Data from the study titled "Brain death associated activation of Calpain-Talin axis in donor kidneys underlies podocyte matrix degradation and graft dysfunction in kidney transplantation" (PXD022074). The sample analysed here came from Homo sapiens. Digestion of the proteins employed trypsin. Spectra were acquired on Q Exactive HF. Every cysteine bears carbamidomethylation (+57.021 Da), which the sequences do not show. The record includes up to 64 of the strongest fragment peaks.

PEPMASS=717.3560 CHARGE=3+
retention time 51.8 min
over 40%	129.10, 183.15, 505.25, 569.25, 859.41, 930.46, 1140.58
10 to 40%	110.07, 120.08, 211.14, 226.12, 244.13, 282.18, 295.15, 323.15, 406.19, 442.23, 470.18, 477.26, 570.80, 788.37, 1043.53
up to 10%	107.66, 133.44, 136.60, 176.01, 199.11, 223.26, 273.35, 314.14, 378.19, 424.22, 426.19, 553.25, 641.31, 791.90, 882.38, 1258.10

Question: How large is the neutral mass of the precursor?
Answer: That works out to 2149.046 Da: (m/z − 1.00728) × 3.

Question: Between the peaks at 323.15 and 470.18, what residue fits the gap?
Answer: The two peaks differ by 147.03; this matches methionine (M) with oxidation, residue mass 147.04.

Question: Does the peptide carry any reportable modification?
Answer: Yes, it is modified: oxidation on M5.

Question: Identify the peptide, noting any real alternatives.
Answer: GAGHM[+15.9949]VPTDKPLAAFTMFSR
Reliability: secure

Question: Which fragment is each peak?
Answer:
m/z 1140.58: y10
m/z 930.46: y8
m/z 183.15: internal PL-CO
m/z 569.25: b6
m/z 505.25: b6-CH4SO
m/z 859.41: y7
m/z 788.37: y6
m/z 442.23: internal PTDK
m/z 110.07: imm H
m/z 211.14: internal PL
m/z 1043.53: y9
m/z 282.18: internal PLA
m/z 120.08: imm F
m/z 295.15: a4
m/z 470.18: b5
m/z 323.15: b4
m/z 406.19: b5-CH4SO
m/z 570.80: y10 2+
m/z 244.13: internal DK
m/z 641.31: y5
m/z 199.11: internal PT
m/z 314.14: internal PTD
m/z 882.38: b9